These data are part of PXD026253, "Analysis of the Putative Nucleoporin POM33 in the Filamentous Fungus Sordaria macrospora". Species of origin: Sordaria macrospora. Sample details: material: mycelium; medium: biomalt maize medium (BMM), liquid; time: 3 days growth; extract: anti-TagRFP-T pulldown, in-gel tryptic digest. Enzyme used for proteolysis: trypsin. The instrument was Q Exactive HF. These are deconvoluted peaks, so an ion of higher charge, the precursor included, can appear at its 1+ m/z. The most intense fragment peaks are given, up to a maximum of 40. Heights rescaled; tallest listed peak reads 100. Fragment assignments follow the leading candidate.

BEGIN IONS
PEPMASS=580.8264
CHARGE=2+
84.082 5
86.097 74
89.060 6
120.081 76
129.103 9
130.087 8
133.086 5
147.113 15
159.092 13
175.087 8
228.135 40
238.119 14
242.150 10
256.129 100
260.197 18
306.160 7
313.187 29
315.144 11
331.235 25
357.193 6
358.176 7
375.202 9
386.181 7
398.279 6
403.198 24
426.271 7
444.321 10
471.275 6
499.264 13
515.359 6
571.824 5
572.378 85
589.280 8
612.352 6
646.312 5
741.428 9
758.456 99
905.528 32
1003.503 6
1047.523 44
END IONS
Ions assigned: y1 +K (147.113), y2 +L (260.197), y3 +A (331.235), y4 +L (444.321), y5 +A (515.359), y6 +G (572.378), y7 +W (758.456), y8 +F (905.528), b2 +(fo)-NL (256.129), b3 +F (403.198), b4 +W (589.280), y1-H2O (129.103), y1-NH3 (130.087), y7-NH3 (741.428), b2-H2O (238.119), a2 (228.135), a3 (375.202), precursor-H2O++ (571.824), int(GAL) (242.150), int(GALA) (313.187), int(WGA) (315.144), K-NH3 immonium (84.082), L/I immonium (86.097), F immonium (120.081), W immonium (159.092)
Ranking:
1. (fo)-NLFWGALALK [85%]
PTMs: formylation on the N-terminus
Monoisotopic mass: 1159.6390 Da
Share of listed intensity explained: 84%
Cleavages seen: 8 of 9
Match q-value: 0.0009
Species: Sordaria macrospora
Precursor neutral mass: 1159.638 Da
Residues the ladder does not order: N1-L2